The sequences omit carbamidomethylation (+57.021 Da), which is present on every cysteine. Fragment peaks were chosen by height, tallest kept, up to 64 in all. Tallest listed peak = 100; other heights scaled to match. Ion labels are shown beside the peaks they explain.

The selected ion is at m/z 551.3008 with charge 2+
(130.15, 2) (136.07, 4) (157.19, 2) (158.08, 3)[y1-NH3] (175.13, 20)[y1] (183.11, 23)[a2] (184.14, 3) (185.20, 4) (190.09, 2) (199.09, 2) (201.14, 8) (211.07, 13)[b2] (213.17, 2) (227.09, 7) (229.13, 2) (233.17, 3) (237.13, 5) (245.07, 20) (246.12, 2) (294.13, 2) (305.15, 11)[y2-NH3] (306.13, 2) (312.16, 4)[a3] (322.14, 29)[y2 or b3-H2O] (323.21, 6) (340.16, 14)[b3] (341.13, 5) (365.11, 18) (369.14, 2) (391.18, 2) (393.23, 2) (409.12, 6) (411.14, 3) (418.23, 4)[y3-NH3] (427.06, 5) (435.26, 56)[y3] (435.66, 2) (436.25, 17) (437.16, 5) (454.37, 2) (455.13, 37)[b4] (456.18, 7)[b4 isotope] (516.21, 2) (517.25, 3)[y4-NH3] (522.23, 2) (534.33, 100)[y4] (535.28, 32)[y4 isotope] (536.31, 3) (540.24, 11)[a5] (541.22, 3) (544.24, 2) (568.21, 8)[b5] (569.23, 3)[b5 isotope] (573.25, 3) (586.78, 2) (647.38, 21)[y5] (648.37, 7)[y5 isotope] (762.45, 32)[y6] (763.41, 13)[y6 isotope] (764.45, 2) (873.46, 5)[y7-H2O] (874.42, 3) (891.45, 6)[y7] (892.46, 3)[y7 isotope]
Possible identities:
1. [Gln->pyro-Glu]-QVEDIVIFR [99%]
Modifications: cyclisation to pyroglutamate on the N-terminus
Formula: C51H80N12O15
Calculated monoisotopic mass: 1100.5866 Da
Matched intensity: 73%
Cleavages seen: 6 of 8
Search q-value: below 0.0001
Protein: ATP-binding region, ATPase-like (Tery_4127, Q10X89)
Protein's organism: Trichodesmium erythraeum
Observed mass: 1100.587 Da

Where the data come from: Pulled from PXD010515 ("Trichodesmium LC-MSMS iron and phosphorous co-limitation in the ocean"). The sample was obtained from Trichodesmium erythraeum IMS101. Conditions of this sample: strain: IMS101. The digesting enzyme was trypsin. The peptides were measured on Orbitrap Fusion. Fragment masses are of low resolution, good to about 0.5 m/z.